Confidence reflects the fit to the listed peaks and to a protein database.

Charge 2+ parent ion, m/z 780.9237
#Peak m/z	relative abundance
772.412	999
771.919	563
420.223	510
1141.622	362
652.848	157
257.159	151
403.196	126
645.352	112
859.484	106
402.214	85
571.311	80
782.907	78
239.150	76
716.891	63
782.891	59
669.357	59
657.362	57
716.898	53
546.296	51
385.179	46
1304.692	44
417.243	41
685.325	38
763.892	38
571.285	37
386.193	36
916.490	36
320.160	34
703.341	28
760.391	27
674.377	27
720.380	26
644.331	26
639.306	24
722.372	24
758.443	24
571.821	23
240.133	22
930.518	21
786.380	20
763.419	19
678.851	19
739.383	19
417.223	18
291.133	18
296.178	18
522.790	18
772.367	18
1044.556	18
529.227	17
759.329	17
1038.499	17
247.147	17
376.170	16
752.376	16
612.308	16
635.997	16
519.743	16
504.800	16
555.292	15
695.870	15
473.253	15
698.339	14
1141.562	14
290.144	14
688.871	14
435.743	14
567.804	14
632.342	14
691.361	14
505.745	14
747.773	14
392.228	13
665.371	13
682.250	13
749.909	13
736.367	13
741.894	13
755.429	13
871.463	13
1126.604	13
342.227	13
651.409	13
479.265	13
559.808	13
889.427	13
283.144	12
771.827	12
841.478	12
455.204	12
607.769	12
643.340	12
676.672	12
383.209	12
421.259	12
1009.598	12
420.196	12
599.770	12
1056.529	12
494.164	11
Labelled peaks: 417.24: y3; 546.30: y4; 645.35: y5; 758.44: y6; 859.48: y7; 930.52: y8; 1044.56: y9; 522.79: y9++; 1141.62: y10; 571.31: y10++; 1304.69: y11; 652.85: y11++; 716.89: y12++; 257.16: b2; 420.22: b3; 402.21: b7++; 916.49: b8; 841.48: y7-H2O; 644.33: y11-NH3++; 239.15: b2-H2O; 240.13: b2-NH3; 403.20: b3-NH3; 685.33: b6-NH3; 786.38: b7-NH3; 1126.60: b10-H2O; 392.23: a3; 771.92: prec-H2O++; 772.41: prec-NH3++
Peptide call: QKYPNATIVEIER
Confidence: 0.99
Modifications: none
Precursor error: +1.3 ppm
Bonds covered: 10 of 12
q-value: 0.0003

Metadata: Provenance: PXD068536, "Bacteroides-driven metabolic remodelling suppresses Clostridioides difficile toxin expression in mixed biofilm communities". Sample species: Phocaeicola dorei CL02T00C15. Proteolysis was carried out with trypsin. The mass spectrometer was timsTOF Pro.